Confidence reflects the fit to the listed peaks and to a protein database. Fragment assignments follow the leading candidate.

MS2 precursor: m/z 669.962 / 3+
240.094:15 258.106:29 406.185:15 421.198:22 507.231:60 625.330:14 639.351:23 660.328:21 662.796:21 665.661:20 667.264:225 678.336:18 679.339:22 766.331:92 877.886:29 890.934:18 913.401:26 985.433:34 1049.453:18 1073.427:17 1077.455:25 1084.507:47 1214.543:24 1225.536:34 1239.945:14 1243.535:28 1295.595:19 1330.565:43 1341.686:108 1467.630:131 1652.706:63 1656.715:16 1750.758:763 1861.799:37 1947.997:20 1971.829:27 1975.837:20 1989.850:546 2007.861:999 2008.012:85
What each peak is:
- y3, 406.185
- y4, 507.231
- y5, 667.264
- y6, 766.331
- y7, 913.401
- y8, 1073.427
- y10, 1330.565
- y11, 1467.630
- y13, 1750.758
- b2, 258.106
- y14-NH3, 1861.799
- b2-H2O, 240.094
- b8-H2O, 1077.455
- b10-NH3²⁺, 662.796
- prec, 2007.861
- internal-PWH, 421.198
- internal-PWHKE, 678.336
First choice: EQPWHKEC(+57.02)FVC(+57.02)TAC(+57.02)R
Confidence: firm
Other possibilities: none close
Modifications: carbamidomethylation on C8, carbamidomethylation on C11 and carbamidomethylation on C14
Elemental formula: C85H126N26O25S3
Calculated mass: 2006.8550 Da
Order not fixed by the main ion series: E1-Q2, P3-W4, K6-E7, A13-R15

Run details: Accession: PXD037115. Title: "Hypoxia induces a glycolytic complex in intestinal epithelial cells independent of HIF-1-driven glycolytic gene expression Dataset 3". The biological material was derived from Homo sapiens. Recorded for this sample: strain: Caco-2; material: cells. The proteins had been digested by trypsin. Run on Q Exactive. The software merged each recognised isotope cluster into one peak at charge 1.